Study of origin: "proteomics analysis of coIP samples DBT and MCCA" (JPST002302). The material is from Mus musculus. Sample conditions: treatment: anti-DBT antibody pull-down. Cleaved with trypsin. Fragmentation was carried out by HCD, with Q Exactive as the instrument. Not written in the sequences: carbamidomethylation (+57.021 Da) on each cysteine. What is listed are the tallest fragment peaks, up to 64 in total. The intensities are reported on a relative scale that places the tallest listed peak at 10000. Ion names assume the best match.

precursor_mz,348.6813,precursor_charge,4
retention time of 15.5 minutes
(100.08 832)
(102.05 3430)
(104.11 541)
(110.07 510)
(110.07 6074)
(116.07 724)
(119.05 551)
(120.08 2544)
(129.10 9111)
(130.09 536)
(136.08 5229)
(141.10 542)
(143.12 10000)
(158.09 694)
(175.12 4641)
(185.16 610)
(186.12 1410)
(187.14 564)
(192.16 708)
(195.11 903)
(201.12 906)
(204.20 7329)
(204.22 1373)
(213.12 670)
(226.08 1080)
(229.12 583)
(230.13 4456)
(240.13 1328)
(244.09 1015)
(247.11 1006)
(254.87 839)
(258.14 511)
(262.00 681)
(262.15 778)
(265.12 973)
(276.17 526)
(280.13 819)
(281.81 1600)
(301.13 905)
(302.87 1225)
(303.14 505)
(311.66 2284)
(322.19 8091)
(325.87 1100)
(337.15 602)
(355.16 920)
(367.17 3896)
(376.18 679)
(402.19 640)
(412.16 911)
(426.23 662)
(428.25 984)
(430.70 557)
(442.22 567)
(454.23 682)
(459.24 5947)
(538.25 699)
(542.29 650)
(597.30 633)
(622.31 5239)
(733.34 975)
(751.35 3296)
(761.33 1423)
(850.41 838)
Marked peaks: 175.12 y_1 +R | 322.19 y_2 +F | 459.24 y_3 +H | 230.13 y_3^2+ | 622.31 y_4 +Y | 311.66 y_4^2+ | 751.35 y_5 +E | 376.18 y_5^2+ | 850.41 y_6 +V | 428.25 b_4 | 542.29 b_5 +N | 158.09 y_1-NH3 | 442.22 y_3-NH3 | 303.14 y_4-NH3^2+ | 733.34 y_5-H2O | 367.17 y_5-H2O^2+ | 538.25 y_8-H2O^2+ | 141.10 b_3-H2O^2+ | 143.12 a_2 | 201.12 int. VE-CO | 226.08 int. EN-H2O | 229.12 int. VE | 240.13 int. KE-H2O | 244.09 int. EN | 258.14 int. KE | 301.13 int. YH | 102.05 imm E | 110.07 imm H | 120.08 imm F | 136.08 imm Y
Possible identities: {"GLKENVEYHFR": "firm"}
Modifications: none
Elemental formula: C63H94N18O18
Calculated monoisotopic mass: 1390.6993 Da
Precursor mass error: -2.3 ppm
Bond coverage: 7 of 10
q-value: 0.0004
Protein's organism: Mus musculus
Measured neutral mass: 1390.696 Da
Order not fixed by the main ion series: G1-E4